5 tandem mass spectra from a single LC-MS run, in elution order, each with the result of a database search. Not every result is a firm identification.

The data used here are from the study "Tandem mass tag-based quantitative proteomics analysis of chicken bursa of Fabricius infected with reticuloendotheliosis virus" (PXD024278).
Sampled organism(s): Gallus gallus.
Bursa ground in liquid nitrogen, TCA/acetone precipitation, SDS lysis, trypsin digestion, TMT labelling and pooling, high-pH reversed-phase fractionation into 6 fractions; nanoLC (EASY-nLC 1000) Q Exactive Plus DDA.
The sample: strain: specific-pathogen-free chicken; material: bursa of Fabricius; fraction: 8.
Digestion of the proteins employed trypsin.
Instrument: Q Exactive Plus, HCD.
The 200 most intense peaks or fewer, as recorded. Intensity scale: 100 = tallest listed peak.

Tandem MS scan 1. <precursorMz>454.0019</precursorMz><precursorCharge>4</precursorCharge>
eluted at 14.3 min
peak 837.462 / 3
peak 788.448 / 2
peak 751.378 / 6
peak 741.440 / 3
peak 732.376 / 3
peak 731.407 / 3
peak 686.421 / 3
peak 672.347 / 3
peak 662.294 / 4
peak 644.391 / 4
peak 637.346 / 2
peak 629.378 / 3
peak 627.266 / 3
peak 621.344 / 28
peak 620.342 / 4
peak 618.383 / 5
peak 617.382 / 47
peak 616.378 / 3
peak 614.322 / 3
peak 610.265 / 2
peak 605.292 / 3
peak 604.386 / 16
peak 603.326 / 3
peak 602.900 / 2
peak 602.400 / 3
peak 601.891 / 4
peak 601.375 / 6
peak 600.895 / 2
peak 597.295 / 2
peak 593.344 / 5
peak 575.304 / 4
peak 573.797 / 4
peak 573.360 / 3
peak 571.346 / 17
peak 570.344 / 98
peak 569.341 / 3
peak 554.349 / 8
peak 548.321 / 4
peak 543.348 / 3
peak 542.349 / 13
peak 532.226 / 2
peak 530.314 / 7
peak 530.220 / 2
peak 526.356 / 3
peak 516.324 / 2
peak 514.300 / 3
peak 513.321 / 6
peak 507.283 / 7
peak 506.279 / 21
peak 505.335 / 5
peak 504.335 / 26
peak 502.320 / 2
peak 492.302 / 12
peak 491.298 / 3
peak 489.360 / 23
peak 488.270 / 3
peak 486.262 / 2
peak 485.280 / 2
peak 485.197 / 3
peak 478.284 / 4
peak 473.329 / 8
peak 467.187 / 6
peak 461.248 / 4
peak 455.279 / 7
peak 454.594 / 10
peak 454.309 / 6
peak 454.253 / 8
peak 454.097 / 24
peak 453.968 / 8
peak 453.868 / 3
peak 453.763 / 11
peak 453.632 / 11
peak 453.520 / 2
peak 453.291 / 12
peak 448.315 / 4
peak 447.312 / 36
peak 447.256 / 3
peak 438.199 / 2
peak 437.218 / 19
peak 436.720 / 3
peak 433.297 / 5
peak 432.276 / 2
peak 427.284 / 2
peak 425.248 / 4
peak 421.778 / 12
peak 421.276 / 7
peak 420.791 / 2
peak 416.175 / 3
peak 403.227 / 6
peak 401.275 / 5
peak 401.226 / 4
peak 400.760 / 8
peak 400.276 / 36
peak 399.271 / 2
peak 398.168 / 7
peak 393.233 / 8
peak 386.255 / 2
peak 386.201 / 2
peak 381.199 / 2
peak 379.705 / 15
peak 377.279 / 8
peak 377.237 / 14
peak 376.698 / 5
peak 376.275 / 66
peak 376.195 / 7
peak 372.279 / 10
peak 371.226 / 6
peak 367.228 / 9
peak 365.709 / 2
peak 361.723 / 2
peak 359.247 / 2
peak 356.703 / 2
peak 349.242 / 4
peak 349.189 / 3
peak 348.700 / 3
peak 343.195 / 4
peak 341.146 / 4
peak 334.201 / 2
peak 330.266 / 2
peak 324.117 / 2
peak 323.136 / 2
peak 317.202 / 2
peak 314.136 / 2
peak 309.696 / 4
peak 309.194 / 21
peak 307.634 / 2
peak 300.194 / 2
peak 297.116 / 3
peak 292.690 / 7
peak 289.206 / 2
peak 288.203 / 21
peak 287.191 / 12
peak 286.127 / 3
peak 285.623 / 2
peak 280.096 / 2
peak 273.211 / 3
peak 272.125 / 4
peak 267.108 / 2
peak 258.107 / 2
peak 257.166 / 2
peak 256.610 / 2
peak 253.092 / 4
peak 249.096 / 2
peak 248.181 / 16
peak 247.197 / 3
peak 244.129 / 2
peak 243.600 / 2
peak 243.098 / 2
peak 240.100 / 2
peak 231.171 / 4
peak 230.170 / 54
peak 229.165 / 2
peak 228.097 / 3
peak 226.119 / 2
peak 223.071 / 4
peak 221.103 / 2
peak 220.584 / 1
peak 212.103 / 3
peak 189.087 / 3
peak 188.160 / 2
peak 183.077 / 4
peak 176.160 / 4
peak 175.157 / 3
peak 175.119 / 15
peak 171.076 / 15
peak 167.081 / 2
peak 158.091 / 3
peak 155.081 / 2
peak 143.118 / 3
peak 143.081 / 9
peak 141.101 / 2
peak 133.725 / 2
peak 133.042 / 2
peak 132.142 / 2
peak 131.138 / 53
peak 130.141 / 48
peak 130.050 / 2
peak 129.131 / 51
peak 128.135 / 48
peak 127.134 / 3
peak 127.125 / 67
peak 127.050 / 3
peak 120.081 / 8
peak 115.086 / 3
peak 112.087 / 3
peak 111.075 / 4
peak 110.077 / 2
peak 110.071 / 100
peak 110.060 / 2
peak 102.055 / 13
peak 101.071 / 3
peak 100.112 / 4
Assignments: reporter ion at 127.13 | reporter ion at 127.13 | reporter ion at 128.14 | reporter ion at 129.13 | reporter ion at 130.14 | reporter ion at 131.14 | reporter ion isotope at 132.14 | cleaved tag at 230.17 | cleaved tag isotope at 231.17 | internal-P(ox)GT at 272.13 | b1 at 287.19 | y4++ at 309.19 | y4++ isotope at 309.70 | y1-NH3 at 359.25 | a2 at 372.28 | y1 at 376.28 | y1 isotope at 377.28 | b2 at 400.28 | b2 isotope at 401.28 | internal-P(ox)GTSG at 416.18 | internal-P(ox)GPP(ox)G at 438.20 | y2 at 447.31 | y2 isotope at 448.32 | y3 at 504.34 | y3 isotope at 505.34 | b3 at 513.32 | internal-P(ox)GTSGN at 530.22 | a4 at 542.35 | a4 isotope at 543.35 | b4 at 570.34 | b4 isotope at 571.35 | y10++ at 573.80 | y4 at 617.38 | y4 isotope at 618.38 | y6 at 788.45 | b7 at 837.46
Ranked matches:
  (tmt)-GLP(ox)GPP(ox)GTSGNP(ox)GAK(tmt) 0.70
  anything else 0.30

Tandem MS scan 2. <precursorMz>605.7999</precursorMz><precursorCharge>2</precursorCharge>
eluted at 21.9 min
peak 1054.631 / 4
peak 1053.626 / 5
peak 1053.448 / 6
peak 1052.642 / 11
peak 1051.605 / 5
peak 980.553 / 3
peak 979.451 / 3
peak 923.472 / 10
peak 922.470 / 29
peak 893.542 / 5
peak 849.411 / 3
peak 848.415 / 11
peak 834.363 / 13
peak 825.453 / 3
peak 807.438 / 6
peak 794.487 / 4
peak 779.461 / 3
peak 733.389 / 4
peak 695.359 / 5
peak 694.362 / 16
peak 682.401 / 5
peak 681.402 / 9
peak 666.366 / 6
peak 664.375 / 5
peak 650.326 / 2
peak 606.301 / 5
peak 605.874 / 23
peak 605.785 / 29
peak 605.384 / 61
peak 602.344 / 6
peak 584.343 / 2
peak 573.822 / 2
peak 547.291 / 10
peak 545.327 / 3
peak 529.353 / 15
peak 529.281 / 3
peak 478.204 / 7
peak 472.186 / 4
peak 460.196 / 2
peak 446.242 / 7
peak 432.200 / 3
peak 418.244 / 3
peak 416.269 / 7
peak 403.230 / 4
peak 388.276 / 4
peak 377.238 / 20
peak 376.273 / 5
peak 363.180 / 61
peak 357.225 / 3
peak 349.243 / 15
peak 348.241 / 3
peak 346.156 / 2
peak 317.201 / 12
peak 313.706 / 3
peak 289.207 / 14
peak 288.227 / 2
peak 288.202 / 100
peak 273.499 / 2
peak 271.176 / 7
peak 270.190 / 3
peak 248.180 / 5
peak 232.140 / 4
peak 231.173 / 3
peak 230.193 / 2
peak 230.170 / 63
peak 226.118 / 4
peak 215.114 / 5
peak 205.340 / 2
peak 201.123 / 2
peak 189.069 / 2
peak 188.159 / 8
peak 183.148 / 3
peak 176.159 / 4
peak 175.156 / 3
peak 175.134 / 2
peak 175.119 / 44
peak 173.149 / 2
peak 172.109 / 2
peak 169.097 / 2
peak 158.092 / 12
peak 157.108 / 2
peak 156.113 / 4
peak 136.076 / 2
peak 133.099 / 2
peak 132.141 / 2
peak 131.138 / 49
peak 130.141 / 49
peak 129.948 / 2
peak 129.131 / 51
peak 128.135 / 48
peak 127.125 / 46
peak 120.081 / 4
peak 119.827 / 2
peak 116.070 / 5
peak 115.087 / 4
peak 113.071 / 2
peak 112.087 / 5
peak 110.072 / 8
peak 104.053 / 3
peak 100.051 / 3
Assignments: Imm-M at 104.05 | Imm-R-NH3 at 112.09 | Imm-F at 120.08 | reporter ion at 127.13 | reporter ion at 128.14 | reporter ion at 129.13 | reporter ion at 130.14 | reporter ion at 131.14 | reporter ion isotope at 132.14 | y1-H2O at 157.11 | y1-NH3 at 158.09 | y1 at 175.12 | y2-NH3 at 215.11 | internal-PAG at 226.12 | cleaved tag at 230.17 | cleaved tag isotope at 231.17 | y2 at 232.14 | y3-NH3 at 346.16 | a1 at 349.24 | y3 at 363.18 | b1 at 377.24 | y4-H2O at 460.20 | internal-PAGMN(deam) at 472.19 | y4 at 478.20 | b3 at 545.33 | b4-H2O at 584.34 | b4 at 602.34 | b5 at 733.39 | y8 at 834.36 | b6 at 848.42 | b7 at 979.45
Ranked matches:
  (tmt)-FPAGMN(deam)MGR 0.99

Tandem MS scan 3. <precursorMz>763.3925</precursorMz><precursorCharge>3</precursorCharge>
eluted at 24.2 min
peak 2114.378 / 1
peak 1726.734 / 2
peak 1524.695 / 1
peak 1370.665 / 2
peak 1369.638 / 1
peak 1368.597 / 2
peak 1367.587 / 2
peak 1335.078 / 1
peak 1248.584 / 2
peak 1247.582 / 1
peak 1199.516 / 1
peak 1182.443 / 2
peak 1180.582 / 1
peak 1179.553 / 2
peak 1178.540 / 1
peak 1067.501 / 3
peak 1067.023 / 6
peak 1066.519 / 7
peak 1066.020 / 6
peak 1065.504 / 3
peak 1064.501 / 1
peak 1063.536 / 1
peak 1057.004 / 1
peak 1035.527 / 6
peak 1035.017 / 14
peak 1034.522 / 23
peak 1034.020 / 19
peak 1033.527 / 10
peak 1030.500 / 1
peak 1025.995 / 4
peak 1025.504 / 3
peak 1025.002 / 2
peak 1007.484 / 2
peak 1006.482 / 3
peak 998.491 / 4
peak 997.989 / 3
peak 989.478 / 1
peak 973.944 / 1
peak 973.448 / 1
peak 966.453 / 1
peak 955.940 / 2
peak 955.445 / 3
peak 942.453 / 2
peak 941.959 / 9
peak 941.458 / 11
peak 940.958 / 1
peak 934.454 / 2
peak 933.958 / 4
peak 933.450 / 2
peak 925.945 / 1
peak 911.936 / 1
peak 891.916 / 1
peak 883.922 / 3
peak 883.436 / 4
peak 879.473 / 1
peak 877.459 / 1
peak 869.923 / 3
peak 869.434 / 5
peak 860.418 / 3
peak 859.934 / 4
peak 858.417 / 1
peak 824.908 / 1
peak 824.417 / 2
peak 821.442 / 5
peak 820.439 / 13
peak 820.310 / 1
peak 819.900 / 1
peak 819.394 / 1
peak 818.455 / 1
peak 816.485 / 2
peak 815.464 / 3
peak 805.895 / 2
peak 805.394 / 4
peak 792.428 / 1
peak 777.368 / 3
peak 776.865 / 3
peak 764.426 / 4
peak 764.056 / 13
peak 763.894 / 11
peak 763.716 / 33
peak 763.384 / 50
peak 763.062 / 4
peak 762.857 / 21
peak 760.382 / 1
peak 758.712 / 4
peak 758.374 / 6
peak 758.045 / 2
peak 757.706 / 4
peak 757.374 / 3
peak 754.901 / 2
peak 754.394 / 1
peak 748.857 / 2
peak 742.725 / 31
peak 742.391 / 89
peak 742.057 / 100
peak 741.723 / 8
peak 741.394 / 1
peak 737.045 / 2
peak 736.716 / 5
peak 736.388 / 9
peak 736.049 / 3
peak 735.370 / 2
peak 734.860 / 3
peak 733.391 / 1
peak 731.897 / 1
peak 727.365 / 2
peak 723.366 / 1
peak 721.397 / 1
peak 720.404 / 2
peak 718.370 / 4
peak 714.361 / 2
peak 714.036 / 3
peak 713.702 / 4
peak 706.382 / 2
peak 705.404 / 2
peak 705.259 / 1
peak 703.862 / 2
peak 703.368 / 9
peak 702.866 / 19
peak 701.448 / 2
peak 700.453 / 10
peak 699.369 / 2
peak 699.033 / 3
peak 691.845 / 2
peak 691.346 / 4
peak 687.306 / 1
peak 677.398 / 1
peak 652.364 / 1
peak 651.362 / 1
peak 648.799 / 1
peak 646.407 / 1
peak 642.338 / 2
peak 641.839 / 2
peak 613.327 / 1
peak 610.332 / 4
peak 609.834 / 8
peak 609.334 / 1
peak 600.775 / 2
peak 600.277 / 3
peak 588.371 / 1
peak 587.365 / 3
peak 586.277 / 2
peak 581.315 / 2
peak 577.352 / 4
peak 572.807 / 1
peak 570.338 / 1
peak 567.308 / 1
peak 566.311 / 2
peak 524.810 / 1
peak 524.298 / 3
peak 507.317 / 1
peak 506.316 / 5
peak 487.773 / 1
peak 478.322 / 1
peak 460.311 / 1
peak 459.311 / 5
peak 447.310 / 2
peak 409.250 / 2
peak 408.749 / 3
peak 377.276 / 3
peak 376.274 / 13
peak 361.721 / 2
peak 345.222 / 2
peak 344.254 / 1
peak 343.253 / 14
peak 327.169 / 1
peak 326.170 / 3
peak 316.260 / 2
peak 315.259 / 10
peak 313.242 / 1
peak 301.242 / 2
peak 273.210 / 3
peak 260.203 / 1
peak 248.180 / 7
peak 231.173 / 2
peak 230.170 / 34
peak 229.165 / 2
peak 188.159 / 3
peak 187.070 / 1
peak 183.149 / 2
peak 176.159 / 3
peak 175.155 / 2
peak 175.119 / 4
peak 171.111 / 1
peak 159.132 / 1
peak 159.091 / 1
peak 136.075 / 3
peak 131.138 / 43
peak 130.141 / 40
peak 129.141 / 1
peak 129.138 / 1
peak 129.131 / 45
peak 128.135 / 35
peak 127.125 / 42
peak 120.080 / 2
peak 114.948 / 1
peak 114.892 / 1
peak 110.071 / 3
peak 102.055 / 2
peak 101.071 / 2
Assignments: -
Ranked matches: none found

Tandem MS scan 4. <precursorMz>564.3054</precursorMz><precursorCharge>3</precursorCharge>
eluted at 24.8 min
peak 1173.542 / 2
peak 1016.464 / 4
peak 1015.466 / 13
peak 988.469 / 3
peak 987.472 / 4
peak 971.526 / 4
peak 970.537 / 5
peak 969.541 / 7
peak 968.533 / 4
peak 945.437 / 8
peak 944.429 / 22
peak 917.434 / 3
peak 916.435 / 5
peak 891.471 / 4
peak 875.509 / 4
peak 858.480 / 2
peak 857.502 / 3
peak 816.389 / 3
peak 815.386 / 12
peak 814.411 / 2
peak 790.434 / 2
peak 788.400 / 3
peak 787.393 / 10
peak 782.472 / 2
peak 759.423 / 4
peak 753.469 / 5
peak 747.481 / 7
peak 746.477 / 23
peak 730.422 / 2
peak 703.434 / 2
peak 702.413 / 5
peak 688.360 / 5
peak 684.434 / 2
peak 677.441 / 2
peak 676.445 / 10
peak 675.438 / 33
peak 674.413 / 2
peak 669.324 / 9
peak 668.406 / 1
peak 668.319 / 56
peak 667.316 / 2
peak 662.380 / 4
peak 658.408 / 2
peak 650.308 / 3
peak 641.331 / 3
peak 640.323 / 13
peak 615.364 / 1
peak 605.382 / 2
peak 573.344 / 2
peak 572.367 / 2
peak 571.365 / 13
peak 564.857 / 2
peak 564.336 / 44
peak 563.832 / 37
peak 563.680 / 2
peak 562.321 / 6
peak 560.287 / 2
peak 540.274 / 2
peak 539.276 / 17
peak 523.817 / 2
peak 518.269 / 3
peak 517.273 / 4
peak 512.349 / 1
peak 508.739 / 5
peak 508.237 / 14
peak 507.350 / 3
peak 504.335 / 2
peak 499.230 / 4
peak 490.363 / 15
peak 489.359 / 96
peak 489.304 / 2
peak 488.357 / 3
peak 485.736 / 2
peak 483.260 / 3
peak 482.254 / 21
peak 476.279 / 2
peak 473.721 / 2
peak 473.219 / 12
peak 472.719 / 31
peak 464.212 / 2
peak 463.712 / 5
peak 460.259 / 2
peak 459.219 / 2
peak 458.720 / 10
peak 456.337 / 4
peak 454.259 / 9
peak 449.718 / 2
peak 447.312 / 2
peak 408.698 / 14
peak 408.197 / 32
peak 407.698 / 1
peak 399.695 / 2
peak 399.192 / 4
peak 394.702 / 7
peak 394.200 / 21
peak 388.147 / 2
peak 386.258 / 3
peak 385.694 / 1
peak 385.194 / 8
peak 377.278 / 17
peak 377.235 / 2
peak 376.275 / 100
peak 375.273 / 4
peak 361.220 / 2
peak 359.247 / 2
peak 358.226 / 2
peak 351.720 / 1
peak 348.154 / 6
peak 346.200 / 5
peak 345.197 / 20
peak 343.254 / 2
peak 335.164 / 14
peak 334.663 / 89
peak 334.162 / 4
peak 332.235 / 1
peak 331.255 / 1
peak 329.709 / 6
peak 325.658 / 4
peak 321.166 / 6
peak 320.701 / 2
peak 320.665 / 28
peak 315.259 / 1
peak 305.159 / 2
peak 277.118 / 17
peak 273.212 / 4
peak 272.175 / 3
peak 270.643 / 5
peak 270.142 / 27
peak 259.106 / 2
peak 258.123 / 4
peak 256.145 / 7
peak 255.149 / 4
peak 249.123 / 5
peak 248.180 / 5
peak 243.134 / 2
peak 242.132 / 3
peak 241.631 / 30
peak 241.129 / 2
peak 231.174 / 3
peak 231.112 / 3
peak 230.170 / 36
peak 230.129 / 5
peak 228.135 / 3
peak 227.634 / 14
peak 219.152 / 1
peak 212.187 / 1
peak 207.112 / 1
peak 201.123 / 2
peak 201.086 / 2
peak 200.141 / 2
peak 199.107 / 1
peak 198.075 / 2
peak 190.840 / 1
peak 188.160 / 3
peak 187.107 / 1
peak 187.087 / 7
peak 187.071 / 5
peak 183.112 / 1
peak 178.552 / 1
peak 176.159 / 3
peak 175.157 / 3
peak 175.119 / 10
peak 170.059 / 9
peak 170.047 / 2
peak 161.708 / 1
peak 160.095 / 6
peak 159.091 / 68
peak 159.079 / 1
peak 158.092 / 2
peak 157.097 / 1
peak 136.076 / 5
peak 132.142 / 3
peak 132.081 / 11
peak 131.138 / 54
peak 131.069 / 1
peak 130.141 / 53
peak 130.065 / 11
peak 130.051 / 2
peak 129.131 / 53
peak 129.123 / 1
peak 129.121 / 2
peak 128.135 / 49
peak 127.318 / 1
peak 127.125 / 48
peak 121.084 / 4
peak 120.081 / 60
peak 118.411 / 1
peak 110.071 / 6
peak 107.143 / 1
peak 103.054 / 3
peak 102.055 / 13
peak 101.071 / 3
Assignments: Imm-E at 102.06 | Imm-H at 110.07 | Imm-F at 120.08 | Imm-F isotope at 121.08 | reporter ion at 127.13 | reporter ion at 128.14 | reporter ion at 129.13 | reporter ion at 130.14 | reporter ion at 131.14 | reporter ion isotope at 132.14 | Imm-W at 159.09 | Imm-W isotope at 160.10 | internal-GE at 187.07 | internal-EA at 201.09 | internal-AW-CO at 230.13 | cleaved tag at 230.17 | cleaved tag isotope at 231.17 | b2++ at 241.63 | b2++ isotope at 242.13 | internal-EF-CO at 249.12 | internal-AW at 258.12 | internal-EF-H2O at 259.11 | b3++ at 270.14 | b3++ isotope at 270.64 | internal-EF at 277.12 | b4-H2O++ at 325.66 | y3-NH3++ at 329.71 | b4++ at 334.66 | b4++ isotope at 335.16 | b1 at 345.20 | b1 isotope at 346.20 | internal-FEA at 348.15 | y1-NH3 at 359.25 | y1 at 376.28 | y1 isotope at 377.28 | b5-H2O++ at 399.19 | b5-H2O++ isotope at 399.70 | b5++ at 408.20 | b5++ isotope at 408.70 | a2 at 454.26 | b6-H2O++ at 463.71 | b6-H2O++ isotope at 464.21 | b6++ at 472.72 | b6++ isotope at 473.22 | b6++ 2nd isotope at 473.72 | b2 at 482.25 | b2 isotope at 483.26 | y2 at 489.36 | y2 isotope at 490.36 | b7-H2O++ at 499.23 | b7++ at 508.24 | b7++ isotope at 508.74 | b3 at 539.28 | b3 isotope at 540.27 | a4 at 640.32 | a4 isotope at 641.33 | b4-H2O at 650.31 | y3-NH3 at 658.41 | b4 at 668.32 | b4 isotope at 669.32 | y3 at 675.44 | y3 isotope at 676.45 | y4 at 746.48 | y4 isotope at 747.48 | a5 at 787.39 | a5 isotope at 788.40 | b5 at 815.39 | b5 isotope at 816.39 | y5-H2O at 857.50 | y5 at 875.51 | a6 at 916.44 | a6 isotope at 917.43 | b6 at 944.43 | b6 isotope at 945.44 | a7 at 987.47 | a7 isotope at 988.47 | b7 at 1015.47 | b7 isotope at 1016.46
Ranked matches:
  (tmt)-DHGEFEAWLK(tmt) via the M+1 peak 0.99

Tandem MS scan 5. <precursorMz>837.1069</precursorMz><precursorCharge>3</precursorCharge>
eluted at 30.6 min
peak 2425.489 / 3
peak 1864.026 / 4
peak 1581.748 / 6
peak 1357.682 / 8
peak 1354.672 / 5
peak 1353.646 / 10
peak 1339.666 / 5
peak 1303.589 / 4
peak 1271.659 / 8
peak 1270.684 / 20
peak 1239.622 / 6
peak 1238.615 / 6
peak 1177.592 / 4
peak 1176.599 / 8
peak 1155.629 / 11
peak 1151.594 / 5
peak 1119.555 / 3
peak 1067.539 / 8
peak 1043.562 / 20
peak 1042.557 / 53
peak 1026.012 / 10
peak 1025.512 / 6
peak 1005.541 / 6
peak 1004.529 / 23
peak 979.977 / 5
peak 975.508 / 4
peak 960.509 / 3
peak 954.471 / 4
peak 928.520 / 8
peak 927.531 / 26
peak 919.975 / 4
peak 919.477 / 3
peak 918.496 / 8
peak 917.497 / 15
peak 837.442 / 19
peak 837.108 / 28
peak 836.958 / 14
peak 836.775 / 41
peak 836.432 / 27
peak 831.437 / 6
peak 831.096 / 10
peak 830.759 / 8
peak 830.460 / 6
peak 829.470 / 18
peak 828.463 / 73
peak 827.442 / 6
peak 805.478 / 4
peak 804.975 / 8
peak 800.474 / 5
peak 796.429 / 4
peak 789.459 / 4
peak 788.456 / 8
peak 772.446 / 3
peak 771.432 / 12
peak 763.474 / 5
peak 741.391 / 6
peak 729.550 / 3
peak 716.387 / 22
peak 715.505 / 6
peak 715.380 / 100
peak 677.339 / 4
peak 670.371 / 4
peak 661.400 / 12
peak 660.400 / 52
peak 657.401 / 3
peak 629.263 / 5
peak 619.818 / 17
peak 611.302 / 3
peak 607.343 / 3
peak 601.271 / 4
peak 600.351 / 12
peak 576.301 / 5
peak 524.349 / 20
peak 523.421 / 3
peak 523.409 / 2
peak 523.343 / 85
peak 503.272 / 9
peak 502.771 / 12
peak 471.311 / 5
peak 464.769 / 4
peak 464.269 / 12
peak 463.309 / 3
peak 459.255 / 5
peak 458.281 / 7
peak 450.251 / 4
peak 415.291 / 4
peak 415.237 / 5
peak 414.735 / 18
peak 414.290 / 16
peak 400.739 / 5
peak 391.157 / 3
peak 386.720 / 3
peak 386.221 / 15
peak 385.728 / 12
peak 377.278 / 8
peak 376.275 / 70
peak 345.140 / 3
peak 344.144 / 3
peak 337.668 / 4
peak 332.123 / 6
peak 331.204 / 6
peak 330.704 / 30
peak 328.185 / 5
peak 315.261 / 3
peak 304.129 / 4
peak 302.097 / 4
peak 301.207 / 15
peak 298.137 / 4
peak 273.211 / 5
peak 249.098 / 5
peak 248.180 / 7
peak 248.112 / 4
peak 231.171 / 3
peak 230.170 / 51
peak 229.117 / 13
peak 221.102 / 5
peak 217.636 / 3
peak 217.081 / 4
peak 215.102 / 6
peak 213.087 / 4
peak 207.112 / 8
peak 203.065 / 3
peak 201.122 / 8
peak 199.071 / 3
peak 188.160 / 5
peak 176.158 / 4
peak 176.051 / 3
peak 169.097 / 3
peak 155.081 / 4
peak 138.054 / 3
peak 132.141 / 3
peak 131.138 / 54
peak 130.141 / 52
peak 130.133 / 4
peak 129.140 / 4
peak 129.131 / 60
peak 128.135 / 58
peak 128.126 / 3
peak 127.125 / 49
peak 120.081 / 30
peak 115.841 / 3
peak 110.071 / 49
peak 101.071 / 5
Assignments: Imm-Q at 101.07 | Imm-H at 110.07 | Imm-F at 120.08 | reporter ion at 127.13 | reporter ion at 128.13 | reporter ion at 128.14 | reporter ion at 129.13 | reporter ion at 129.14 | reporter ion at 130.13 | reporter ion at 130.14 | reporter ion at 131.14 | reporter ion isotope at 132.14 | internal-SE-H2O at 199.07 | internal-DI-CO at 201.12 | internal-DS at 203.07 | internal-VD at 215.10 | internal-SE at 217.08 | internal-DI at 229.12 | cleaved tag at 230.17 | cleaved tag isotope at 231.17 | a1 at 273.21 | b1 at 301.21 | internal-GED at 302.10 | internal-DIV at 328.19 | y3++ at 330.70 | y3++ isotope at 331.20 | internal-DLD at 344.14 | internal-SEQ at 345.14 | y1 at 376.28 | y1 isotope at 377.28 | y4-NH3++ at 386.22 | y4-NH3++ isotope at 386.72 | b2 at 414.29 | b2 isotope at 415.29 | y5-H2O++ at 450.25 | y5++ at 459.26 | b3 at 471.31 | y6++ at 502.77 | y6++ isotope at 503.27 | y2 at 523.34 | y2 isotope at 524.35 | y7++ at 576.30 | b4 at 600.35 | y8-NH3++ at 611.30 | y8++ at 619.82 | y3 at 660.40 | y3 isotope at 661.40 | y9++ at 677.34 | b5 at 715.38 | b5 isotope at 716.39 | y4-NH3 at 771.43 | y4 at 788.46 | y4 isotope at 789.46 | b6 at 828.46 | b6 isotope at 829.47 | precursor-H2O+++ at 830.76 | precursor-H2O+++ isotope at 831.10 | precursor-H2O+++ 2nd isotope at 831.44 | y5 at 917.50 | y5 isotope at 918.50 | b7 at 927.53 | y6 at 1004.53 | y6 isotope at 1005.54 | b8 at 1042.56 | b8 isotope at 1043.56 | y7 at 1151.59 | b9 at 1155.63 | y8 at 1238.62 | y8 isotope at 1239.62 | b10 at 1270.68 | y9 at 1353.65 | b11 at 1357.68 | y11 at 1581.75
Ranked matches:
  (tmt)-ALGEDIVDLDSFSEQHFK(tmt) via the M+1 peak 0.99